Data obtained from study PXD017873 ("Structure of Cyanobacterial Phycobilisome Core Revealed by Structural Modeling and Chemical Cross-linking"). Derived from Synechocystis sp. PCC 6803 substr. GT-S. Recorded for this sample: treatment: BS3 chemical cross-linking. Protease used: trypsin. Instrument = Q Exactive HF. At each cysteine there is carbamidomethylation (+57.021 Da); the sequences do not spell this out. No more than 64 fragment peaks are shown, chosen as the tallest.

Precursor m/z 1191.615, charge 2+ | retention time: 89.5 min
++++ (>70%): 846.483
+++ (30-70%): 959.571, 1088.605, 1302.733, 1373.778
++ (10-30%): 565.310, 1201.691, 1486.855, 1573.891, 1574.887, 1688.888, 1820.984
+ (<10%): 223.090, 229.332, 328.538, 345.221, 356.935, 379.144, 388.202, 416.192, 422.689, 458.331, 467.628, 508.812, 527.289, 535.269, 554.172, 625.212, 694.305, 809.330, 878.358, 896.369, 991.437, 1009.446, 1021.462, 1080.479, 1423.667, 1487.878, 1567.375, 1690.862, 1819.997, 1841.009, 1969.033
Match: LAACFMDSLATLEIPAIGYGIR, probability 99%
Modified residues: only the fixed ones
Monoisotopic mass: 2381.2123 Da
Protein match: Glycogen phosphorylase (glgP, P73511)
Organism: Synechocystis sp.
Stretches of unproven order: L1-C4, F5-M6, P15-I17, G18-Y19, G20-R22
Identified fragments: 345.22 -> y3, 379.14 -> ACF internal, 388.20 -> a4, 416.19 -> b4, 554.17 -> CFMD internal, 565.31 -> y5, 694.31 -> b6, 809.33 -> b7, 846.48 -> y8, 878.36 -> b8-H2O, 896.37 -> b8, 959.57 -> y9, 991.44 -> b9-H2O, 1009.45 -> b9, 1080.48 -> b10, 1088.61 -> y10, 1201.69 -> y11, 1302.73 -> y12, 1373.78 -> y13, 1423.67 -> b13, 1486.86 -> y14, 1573.89 -> y15, 1574.89 -> y15+i